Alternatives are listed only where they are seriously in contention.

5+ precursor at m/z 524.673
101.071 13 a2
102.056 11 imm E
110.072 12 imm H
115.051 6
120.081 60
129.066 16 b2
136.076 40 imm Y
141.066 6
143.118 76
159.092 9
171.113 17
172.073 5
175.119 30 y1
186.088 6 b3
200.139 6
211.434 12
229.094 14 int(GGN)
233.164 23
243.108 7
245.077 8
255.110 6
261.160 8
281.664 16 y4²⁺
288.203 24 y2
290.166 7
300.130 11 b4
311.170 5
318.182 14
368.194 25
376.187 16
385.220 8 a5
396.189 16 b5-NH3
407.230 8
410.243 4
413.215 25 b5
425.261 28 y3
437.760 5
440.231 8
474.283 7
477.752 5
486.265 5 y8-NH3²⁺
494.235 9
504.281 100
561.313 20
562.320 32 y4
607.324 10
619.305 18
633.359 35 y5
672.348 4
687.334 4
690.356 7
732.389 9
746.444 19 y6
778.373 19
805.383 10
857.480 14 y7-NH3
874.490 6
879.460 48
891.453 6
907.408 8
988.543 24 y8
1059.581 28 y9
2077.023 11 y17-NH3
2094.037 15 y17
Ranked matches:
1. AGGNLLTYRELDEQANQLAHHLR, 0.99
PTMs: none; Calculated monoisotopic mass: 2618.3313 Da; Share of listed intensity explained: 42%; Bond coverage: 13 of 22; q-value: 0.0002; Taxon: Bacillus subtilis; Neutral mass: 2618.329 Da; Order taken from the database: A1-G2, T7-Q14, N16-Q17

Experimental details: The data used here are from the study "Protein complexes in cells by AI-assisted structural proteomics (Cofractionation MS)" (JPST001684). The sample material stems from Bacillus subtilis subsp. subtilis str. 168. Digestion of the proteins employed trypsin. These spectra were measured on Q Exactive.